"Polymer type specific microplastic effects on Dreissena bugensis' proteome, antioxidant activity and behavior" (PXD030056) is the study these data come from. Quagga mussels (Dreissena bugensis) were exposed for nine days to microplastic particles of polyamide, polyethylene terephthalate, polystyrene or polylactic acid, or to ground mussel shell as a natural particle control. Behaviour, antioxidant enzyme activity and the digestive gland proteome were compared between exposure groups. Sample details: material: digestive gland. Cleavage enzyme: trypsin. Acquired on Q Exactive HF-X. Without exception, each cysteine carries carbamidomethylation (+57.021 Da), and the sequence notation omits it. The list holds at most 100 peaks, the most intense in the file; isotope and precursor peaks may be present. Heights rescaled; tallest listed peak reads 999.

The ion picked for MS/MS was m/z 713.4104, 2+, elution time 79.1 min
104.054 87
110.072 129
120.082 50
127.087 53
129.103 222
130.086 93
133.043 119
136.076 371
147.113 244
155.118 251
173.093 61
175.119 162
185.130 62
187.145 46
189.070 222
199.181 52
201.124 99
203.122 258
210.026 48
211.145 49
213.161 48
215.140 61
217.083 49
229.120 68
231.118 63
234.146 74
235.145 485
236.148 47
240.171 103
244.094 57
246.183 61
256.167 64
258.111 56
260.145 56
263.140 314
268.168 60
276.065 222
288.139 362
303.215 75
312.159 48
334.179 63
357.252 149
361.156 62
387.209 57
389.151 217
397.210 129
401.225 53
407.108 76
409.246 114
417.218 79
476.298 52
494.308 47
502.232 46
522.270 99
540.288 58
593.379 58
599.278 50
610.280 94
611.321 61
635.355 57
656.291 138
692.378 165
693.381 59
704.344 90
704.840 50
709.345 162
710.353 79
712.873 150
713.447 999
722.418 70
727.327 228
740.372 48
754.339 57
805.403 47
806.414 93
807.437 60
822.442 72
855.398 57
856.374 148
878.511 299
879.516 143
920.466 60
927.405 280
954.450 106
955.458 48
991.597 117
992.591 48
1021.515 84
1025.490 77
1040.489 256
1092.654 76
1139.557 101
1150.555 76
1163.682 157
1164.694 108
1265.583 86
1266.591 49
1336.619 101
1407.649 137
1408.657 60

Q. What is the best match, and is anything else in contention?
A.
  YVATLGVEVHPLK (near certain, 99%)

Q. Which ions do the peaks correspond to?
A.
| m/z | ion |
|---|---|
| 110.072 | Imm-H |
| 129.103 | y1-H2O |
| 130.086 | y1-NH3 |
| 136.076 | Imm-Y |
| 147.113 | y1 |
| 235.145 | a2 |
| 236.148 | a2 13C |
| 263.140 | b2 |
| 334.179 | b3 |
| 357.252 | y3 |
| 417.218 | b4-H2O |
| 476.298 | y4-H2O |
| 494.308 | y4 |
| 593.379 | y5 |
| 722.418 | y6 |
| 878.511 | y8 |
| 879.516 | y8 13C |
| 991.597 | y9 |
| 1092.654 | y10 |
| 1163.682 | y11 |
| 1164.694 | y11 13C |

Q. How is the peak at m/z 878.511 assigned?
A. The peak at m/z 878.511 is y8: the last 8 residues (GVEVHPLK), charge 1+.